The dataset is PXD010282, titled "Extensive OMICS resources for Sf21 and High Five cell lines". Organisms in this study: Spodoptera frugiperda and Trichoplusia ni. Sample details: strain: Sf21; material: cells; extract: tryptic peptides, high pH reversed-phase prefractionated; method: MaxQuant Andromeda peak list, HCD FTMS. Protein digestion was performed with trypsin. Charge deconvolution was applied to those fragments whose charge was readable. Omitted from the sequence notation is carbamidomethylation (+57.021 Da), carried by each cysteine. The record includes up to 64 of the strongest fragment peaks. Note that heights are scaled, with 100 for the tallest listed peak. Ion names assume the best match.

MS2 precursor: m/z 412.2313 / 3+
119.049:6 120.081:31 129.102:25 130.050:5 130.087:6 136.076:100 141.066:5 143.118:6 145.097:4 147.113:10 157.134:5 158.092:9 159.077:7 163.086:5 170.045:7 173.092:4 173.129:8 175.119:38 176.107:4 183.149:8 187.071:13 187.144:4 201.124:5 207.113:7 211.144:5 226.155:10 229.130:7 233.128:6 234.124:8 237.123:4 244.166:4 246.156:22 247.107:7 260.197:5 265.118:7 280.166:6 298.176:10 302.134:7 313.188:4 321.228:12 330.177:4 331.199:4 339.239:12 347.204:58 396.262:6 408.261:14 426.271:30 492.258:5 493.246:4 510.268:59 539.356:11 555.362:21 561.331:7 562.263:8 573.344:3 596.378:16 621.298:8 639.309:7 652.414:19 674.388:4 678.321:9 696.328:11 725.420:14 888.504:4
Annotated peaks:
m/z 175.12: y_1
m/z 246.16: y_2
m/z 347.20: y_3
m/z 510.27: y_4
m/z 639.31: y_5
m/z 696.33: y_6
m/z 226.16: b_2
m/z 339.24: b_3
m/z 426.27: b_4
m/z 539.36: b_5
m/z 596.38: b_6
m/z 725.42: b_7
m/z 158.09: y_1-NH3
m/z 229.13: y_2-NH3
m/z 330.18: y_3-NH3
m/z 492.26: y_4-H2O
m/z 493.25: y_4-NH3
m/z 621.30: y_5-H2O
m/z 678.32: y_6-H2O
m/z 321.23: b_3-H2O
m/z 408.26: b_4-H2O
m/z 145.10: int TA-CO
m/z 159.08: int GE-CO
m/z 173.09: int TA
m/z 173.13: int IS-CO
m/z 183.15: int PI-CO
m/z 187.07: int GE
m/z 201.12: int IS
m/z 211.14: int PI
m/z 237.12: int YT-CO
m/z 247.11: int YT-H2O
m/z 265.12: int YT
m/z 280.17: int PIS-H2O
m/z 298.18: int PIS
m/z 136.08: Imm-Y
Assignment: KPISLGEYTAR
How sure: secure
Mods: none
Molecular formula: C55H91N15O17
Calculated monoisotopic mass: 1233.6717 Da
Bond coverage: 9 of 10
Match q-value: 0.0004
Source protein: Ankyrin repeat and zinc finger domain-containing protein 1 (LOC118269295, A0A9R0D517)
Location: 99-109
Observed mass: 1233.672 Da
Residues whose order the peaks leave open: K1-P2